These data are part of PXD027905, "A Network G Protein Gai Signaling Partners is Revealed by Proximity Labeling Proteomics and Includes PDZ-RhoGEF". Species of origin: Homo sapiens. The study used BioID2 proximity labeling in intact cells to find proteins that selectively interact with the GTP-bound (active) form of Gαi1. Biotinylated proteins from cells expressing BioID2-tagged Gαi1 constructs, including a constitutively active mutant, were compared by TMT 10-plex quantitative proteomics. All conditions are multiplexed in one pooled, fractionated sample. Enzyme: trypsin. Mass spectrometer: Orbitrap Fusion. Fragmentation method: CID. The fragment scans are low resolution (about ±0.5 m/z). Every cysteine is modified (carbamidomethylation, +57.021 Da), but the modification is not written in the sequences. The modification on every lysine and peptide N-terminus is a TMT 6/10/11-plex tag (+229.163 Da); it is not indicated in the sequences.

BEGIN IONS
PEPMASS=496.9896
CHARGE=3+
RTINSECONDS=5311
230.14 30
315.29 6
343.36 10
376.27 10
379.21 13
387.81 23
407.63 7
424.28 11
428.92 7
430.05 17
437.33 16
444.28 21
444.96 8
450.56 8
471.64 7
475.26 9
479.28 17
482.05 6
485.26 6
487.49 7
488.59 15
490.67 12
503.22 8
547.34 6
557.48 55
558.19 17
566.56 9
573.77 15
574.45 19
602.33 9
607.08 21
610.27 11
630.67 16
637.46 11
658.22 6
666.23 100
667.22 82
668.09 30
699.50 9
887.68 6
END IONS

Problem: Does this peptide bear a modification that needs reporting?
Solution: No modification to report.

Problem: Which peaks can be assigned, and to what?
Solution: 376.27 -> y1; 887.68 -> y4; 444.28 -> y4²⁺; 573.77 -> y6²⁺; 343.36 -> b1; 503.22 -> b2; 602.33 -> b3; 699.50 -> b4; 379.21 -> b5²⁺; 557.48 -> b6²⁺; 315.29 -> a1; 475.26 -> a2

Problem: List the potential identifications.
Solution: ICVPGKK
Confidence in the match: high, 95%

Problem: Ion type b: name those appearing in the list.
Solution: b1, b2, b3, b4, b5 and b6.

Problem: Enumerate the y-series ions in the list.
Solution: y1, y4 and y6.

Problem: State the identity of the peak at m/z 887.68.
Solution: The signal at m/z 887.68 corresponds to y4, namely the last 4 residues (PGKK), charge 1+.